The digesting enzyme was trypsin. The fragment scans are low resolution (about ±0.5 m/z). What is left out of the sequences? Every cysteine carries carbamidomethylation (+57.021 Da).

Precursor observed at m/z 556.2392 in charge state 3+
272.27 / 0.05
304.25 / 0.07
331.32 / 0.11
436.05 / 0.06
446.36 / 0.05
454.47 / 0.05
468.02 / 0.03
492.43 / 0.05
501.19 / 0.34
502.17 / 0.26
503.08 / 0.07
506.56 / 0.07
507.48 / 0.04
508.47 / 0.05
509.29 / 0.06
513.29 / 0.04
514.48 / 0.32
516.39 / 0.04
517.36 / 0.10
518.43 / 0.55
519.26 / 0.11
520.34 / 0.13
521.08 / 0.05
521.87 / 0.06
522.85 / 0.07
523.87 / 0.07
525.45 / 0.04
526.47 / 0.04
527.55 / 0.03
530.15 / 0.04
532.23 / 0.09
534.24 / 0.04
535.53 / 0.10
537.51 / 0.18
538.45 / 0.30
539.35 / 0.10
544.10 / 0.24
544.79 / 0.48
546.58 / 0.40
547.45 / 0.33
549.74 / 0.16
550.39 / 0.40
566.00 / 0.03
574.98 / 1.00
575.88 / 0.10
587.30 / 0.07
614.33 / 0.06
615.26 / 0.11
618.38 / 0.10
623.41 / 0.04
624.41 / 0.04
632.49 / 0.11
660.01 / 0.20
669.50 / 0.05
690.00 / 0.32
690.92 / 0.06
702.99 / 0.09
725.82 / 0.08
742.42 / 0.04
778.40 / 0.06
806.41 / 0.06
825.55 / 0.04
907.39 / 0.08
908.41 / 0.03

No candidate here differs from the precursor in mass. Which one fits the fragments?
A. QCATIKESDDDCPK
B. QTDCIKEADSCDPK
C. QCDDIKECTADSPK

Option C.

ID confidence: confident
Assigned peaks: y3 at 331.32 | y4 at 446.36 | y5 at 517.36 | y6 at 618.38 | y7 at 778.40 | y8 at 907.39 | y9++ at 518.43 | y10++ at 574.98 | y11++ at 632.49 | y12++ at 690.00 | b8++ at 525.45 | b4-H2O at 501.19 | b5-H2O at 614.33 | b5-NH3 at 615.26 | b6-H2O at 742.42 | b11-H2O++ at 660.01 | parent-H2O+++ at 550.39 | y8 isotope at 908.41